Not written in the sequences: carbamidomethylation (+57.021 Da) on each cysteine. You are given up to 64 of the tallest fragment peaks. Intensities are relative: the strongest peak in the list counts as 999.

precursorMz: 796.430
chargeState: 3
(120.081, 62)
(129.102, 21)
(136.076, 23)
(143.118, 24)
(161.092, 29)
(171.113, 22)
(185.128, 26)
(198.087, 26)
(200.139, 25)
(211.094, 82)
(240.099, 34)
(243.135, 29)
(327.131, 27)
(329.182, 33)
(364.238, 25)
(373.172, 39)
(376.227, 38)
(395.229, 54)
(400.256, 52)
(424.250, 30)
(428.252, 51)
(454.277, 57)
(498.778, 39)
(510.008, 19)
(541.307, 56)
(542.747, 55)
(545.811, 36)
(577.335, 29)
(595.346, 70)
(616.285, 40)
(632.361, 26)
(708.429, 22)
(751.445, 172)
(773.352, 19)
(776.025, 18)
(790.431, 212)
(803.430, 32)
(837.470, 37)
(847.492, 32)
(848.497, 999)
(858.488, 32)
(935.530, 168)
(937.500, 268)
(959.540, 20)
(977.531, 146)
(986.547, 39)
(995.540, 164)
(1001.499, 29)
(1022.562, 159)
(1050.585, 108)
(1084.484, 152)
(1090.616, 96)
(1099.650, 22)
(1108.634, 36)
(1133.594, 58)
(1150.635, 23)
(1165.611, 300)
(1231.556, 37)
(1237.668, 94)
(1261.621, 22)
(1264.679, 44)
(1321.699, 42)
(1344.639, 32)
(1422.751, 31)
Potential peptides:
* TPSPLVLEGTIEQSSPPLSPTTK(+8) | very strong
Elemental formula: C99[13C]6H175N23[15N]2O37; Calculated monoisotopic mass: 2386.2723 Da; Cleavages seen: 12 of 22; Protein match: Lymphocyte-specific protein 1 (LSP1, P33241); Taxon: Homo sapiens; Precursor neutral mass: 2386.268 Da; Order taken from the database: T1-V6, G9-T10, P17-L18, P20-K23
Assigned peaks: 171.113: a2, 243.135: int. LE, 376.227: y7++, 395.229: int. PSPL, 454.277: y4, 541.307: y5, 577.335: b6-H2O, 595.346: b6, 708.429: b7, 751.445: y7, 790.431: parent-H2O+++, 837.470: b8, 848.497: y8, 935.530: y9, 937.500: y18-H2O++, 977.531: b10-H2O, 995.540: b10, 1022.562: y10, 1090.616: b11-H2O, 1108.634: b11, 1133.594: y11-NH3, 1237.668: b12

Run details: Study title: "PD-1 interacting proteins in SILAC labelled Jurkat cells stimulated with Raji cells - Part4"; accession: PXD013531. The sample under study is from Homo sapiens. Protein cleavage by trypsin. Instrument for these spectra: Orbitrap Fusion Lumos. These are deconvoluted peaks, so an ion of higher charge, the precursor included, can appear at its 1+ m/z.